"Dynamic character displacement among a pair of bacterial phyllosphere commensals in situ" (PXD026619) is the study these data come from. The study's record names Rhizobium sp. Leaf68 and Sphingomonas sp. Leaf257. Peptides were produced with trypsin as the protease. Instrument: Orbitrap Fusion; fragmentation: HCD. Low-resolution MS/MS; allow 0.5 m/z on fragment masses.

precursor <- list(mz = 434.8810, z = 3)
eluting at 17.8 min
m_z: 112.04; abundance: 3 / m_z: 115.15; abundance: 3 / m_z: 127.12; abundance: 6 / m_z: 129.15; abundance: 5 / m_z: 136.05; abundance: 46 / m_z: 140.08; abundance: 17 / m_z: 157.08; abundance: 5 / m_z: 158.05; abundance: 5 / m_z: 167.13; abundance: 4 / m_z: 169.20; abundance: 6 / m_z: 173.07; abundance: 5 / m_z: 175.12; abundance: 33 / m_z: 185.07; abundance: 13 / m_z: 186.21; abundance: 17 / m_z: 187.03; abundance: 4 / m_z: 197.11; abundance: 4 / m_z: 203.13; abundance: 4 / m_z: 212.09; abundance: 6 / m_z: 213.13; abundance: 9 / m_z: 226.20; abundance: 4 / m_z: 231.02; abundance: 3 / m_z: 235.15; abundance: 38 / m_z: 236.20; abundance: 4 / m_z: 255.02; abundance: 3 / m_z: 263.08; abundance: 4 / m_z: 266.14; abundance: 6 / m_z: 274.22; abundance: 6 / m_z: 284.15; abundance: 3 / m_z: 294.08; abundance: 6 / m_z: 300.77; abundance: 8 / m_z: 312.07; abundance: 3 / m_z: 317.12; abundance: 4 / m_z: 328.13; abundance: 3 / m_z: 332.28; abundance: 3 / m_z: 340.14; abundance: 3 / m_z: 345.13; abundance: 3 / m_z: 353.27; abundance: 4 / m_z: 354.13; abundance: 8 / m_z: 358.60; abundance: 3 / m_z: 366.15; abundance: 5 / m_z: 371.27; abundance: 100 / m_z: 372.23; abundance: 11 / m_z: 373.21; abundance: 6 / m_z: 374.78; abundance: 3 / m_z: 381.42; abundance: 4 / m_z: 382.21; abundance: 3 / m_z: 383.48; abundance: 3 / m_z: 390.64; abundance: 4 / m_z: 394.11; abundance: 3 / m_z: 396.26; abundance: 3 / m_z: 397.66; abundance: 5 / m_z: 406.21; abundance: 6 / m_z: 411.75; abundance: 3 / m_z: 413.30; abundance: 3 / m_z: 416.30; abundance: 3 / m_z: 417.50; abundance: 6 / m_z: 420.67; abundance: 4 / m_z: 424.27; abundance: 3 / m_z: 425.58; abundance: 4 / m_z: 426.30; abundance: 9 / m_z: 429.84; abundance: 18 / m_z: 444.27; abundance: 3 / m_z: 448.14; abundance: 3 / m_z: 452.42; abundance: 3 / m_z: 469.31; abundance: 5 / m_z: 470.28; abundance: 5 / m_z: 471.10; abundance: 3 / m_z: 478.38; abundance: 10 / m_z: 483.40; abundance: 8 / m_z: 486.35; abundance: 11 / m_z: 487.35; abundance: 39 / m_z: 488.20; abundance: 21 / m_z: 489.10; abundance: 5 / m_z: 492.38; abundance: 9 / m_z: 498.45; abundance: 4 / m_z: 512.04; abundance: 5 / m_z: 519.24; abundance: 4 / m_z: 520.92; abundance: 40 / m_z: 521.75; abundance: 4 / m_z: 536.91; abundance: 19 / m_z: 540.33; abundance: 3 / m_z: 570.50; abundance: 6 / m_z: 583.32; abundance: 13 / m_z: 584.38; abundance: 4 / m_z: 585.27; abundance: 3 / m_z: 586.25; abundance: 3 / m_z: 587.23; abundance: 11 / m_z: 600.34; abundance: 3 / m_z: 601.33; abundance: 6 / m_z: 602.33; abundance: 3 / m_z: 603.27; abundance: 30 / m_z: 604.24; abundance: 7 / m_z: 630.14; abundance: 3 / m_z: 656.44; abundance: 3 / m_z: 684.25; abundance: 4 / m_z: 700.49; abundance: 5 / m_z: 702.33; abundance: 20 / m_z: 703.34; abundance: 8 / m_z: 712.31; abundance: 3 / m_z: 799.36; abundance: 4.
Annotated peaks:
- y(1), 175.12
- y(3)²⁺, 186.21
- a(2), 203.13
- b(2)-H2O, 213.13
- b(2), 231.02
- y(2), 274.22
- y(3)-NH3, 354.13
- y(3), 371.27
- y(3) M+1, 372.23
- y(7)²⁺, 429.84
- y(8)-H2O²⁺, 478.38
- y(4), 486.35
- y(8)²⁺, 487.35
- y(9)²⁺, 536.91
- b(5)-H2O or y(5)-H2O, 583.32
- y(10)²⁺, 587.23
- y(6) or b(6), 702.33
Putative peptide: ETVDRTDDPVR
Certainty: confident
Alternatives: none
Modifications: none | Precursor mass error: +0.0 ppm | Matched intensity: 38% | Bond coverage: 8 of 10 | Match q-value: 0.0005 | Measured neutral mass: 1301.621 Da